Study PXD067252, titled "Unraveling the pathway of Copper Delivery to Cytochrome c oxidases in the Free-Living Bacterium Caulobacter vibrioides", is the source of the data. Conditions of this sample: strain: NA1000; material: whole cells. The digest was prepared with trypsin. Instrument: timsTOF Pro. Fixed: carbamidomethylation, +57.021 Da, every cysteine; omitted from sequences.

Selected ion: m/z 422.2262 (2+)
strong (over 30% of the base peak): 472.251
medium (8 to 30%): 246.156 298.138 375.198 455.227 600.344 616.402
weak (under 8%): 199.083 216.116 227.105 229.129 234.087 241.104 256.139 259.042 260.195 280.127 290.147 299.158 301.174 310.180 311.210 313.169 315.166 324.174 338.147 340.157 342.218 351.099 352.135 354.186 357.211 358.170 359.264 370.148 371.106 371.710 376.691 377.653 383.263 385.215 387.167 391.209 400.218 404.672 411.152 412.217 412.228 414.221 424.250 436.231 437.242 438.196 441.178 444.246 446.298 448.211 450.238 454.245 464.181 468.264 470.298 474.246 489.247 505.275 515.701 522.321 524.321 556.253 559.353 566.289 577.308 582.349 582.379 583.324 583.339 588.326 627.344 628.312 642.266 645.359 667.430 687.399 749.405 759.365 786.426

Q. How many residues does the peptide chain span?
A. It contains 7 residues.

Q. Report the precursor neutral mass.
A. 842.438 Da, from (m/z − 1.00728) × 2.

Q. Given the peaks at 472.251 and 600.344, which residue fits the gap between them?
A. With a residue mass of 128.095, lysine (K) matches the gap of 128.093.

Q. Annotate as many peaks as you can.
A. 229.129 (y2-NH3), 246.156 (y2), 280.127 (PEA-H2O internal), 298.138 (PEA internal), 358.170 (y3-NH3), 375.198 (y3), 454.245 (y4-H2O), 455.227 (y4-NH3), 472.251 (y4), 583.324 (y5-NH3), 600.344 (y5), 786.426 (y6)

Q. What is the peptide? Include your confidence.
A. GWKPEAR
Estimated confidence: very high, 99%
Also possible: none

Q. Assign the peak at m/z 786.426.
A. That's y6 at m/z 786.426, in other words the last 6 residues (WKPEAR), charge 1+.

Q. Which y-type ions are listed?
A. y2, y3, y4, y5 and y6.

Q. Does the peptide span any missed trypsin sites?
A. Zero.

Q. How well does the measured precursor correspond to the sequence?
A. Theory gives m/z 422.2272; the error is then -2.4 ppm.